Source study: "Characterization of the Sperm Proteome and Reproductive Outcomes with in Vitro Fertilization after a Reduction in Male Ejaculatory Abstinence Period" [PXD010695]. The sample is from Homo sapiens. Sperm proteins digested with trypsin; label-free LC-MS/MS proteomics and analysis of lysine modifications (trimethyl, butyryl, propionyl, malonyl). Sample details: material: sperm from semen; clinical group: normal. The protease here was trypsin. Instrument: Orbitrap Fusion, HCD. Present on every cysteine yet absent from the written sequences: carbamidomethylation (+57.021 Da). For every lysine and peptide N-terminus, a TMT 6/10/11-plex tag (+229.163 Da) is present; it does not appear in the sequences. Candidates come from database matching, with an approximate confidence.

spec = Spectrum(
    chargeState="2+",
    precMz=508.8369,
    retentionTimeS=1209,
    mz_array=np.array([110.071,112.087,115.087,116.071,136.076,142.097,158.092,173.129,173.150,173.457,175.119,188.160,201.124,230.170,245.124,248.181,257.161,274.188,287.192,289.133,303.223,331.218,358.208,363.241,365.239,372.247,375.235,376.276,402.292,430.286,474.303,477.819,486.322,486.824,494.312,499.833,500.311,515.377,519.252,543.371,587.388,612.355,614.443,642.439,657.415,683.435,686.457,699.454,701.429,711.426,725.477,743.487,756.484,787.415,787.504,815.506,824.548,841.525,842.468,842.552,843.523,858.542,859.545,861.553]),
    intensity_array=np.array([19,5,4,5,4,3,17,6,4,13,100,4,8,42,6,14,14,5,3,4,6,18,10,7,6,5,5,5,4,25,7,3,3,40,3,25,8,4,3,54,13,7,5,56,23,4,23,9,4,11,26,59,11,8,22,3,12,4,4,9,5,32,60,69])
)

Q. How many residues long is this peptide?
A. 7 residues.

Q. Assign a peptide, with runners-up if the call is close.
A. {"TVLVTVR": "99%"}

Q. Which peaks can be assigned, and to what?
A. 112.087 immonium R-NH3, 158.092 y1-NH3, 173.129 int(VT-CO), 175.119 y1, 201.124 int(VT), 230.170 cleaved tag, 257.161 y2-NH3, 274.188 y2, 303.223 a1, 331.218 b1, 358.208 y3-NH3, 375.235 y3, 402.292 a2, 430.286 b2, 474.303 y4, 499.833 parent-H2O 2+, 515.377 a3, 543.371 b3, 587.388 y5, 614.443 a4, 642.439 b4, 686.457 y6, 725.477 b5-H2O, 743.487 b5, 824.548 b6-H2O, 842.552 b6

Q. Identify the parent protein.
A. Nuclear pore membrane glycoprotein 210-like (NUP210L, Q5VU65), residues 999 to 1005.

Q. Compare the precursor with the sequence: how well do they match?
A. Taking 508.8369 as the calculated m/z, the error equals 0.0 ppm.

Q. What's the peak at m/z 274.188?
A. The annotation at m/z 274.188 is y2, which stands for the last 2 residues (VR), charge 1+.

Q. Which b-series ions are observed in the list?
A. b1, b2, b3, b4, b5 and b6.